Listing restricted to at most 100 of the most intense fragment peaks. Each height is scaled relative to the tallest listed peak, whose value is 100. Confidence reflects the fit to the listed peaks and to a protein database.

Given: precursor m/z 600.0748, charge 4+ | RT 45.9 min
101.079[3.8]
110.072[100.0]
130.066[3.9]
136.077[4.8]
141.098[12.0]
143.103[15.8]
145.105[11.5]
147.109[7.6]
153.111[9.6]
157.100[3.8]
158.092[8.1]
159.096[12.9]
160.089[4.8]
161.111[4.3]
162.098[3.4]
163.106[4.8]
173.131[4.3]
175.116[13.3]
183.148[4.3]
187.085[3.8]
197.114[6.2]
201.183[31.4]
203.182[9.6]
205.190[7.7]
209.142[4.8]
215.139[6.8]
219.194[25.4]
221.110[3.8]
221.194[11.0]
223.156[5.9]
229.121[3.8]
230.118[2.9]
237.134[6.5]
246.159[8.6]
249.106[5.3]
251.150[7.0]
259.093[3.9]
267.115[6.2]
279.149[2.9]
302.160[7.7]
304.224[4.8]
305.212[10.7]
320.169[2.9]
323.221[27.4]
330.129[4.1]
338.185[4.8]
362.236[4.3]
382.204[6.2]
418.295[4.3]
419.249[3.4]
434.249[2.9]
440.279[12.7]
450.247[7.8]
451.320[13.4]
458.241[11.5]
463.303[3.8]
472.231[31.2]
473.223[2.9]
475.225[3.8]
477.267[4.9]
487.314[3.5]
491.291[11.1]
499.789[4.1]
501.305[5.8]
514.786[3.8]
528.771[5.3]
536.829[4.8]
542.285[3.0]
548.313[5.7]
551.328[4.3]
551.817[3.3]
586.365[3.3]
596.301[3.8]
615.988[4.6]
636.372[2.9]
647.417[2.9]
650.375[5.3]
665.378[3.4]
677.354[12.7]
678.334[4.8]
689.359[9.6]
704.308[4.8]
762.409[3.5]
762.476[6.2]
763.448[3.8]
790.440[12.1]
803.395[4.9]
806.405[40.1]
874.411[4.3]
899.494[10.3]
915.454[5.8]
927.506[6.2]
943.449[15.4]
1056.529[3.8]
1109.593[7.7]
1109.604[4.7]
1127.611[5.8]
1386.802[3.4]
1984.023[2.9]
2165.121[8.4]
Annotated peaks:
mz,ion
175.116,y1+
246.159,y2+
704.308,y6+
803.395,y7+
874.411,y8+
418.295,b1+
501.305,b6++
536.829,b7++
586.365,b8++
1386.802,b10+
158.092,y1-NH3+
110.072,immonium H
305.212,whole tag
Call: [+304.2054]-LRGIEQAVQSHAVAEEEAR (99%)
Modifications: an iTRAQ 8-plex tag on the N-terminus | Calculated monoisotopic mass: 2396.2715 Da | Error: -0.6 ppm | Explained intensity: 21% | Backbone bonds with an ion: 10 of 18 | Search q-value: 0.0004 | Protein match: MICOS complex subunit MIC60 (IMMT, Q16891) | Residues: 546-564 | Species: Homo sapiens | Residues whose order the peaks leave open: R2-Q6, Q9-S10, A14-E17

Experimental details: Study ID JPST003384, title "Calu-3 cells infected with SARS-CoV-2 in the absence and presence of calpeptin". The sample was prepared from Homo sapiens. The sample: strain: Calu-3; material: cells. Protease for the digest: trypsin. The measurements were made on TripleTOF 5600.